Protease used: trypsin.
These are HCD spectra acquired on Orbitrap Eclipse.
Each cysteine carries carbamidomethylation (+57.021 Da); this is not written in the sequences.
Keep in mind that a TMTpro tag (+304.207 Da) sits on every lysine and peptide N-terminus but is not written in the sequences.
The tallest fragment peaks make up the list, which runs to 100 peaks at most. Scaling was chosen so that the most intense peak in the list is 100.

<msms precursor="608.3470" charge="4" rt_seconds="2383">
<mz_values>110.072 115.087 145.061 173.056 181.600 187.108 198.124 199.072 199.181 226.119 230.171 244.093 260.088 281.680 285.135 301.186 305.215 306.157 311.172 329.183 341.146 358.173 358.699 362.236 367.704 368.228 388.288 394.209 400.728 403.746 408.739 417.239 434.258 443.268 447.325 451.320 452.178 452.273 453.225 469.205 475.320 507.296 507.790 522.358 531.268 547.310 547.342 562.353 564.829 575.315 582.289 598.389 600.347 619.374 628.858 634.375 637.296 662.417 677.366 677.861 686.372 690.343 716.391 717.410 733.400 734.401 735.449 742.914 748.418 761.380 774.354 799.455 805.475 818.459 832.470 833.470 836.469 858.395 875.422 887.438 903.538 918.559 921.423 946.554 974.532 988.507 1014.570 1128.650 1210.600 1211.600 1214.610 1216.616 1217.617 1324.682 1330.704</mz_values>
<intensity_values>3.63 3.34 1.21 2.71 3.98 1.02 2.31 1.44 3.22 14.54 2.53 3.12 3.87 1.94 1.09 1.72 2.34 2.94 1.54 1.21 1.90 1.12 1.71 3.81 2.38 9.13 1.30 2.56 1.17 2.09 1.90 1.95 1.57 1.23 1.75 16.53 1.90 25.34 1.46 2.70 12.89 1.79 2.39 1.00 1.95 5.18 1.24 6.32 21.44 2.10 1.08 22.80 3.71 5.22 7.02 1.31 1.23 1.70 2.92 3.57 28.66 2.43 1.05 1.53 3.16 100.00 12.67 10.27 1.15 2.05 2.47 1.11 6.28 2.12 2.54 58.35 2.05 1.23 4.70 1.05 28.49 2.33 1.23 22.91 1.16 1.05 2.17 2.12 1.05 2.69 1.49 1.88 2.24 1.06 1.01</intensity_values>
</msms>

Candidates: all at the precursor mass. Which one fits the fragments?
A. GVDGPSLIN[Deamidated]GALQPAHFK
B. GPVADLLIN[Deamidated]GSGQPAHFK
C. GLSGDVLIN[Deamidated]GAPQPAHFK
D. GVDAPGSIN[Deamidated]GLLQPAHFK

C, which is GLSGDVLIN[Deamidated]GAPQPAHFK. b and y ions matched: 8 for A, 8 for B, 21 for C and 8 for D.

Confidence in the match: near certain, 99%
Identified fragments:
110.072,imm H
145.061,internal-SG
173.056,internal-GD
198.124,internal-PQ-CO
226.119,internal-PQ
244.093,internal-N[Deamidated]GA
260.088,internal-SGD
285.135,internal-HF
305.215,intact tag
306.157,internal-PAH
341.146,internal-N[Deamidated]GAP
362.236,b1
368.228,y3²⁺
394.209,internal-APQP
403.746,y4²⁺
447.325,a2
451.320,y1
452.273,y5²⁺
453.225,internal-PAHF
475.320,b2
507.790,y6-NH3²⁺
531.268,internal-PQPAH
562.353,b3
564.829,y7²⁺
598.389,y2
600.347,y8²⁺
619.374,b4
628.858,y9²⁺
677.861,y10-NH3²⁺
686.372,y10²⁺
716.391,b5-H2O
734.401,b5
735.449,y3
742.914,y11²⁺
799.455,y12²⁺
805.475,a6
833.470,b6
903.538,y5
918.559,a7
946.554,b7
1014.570,y6-NH3
1128.650,y7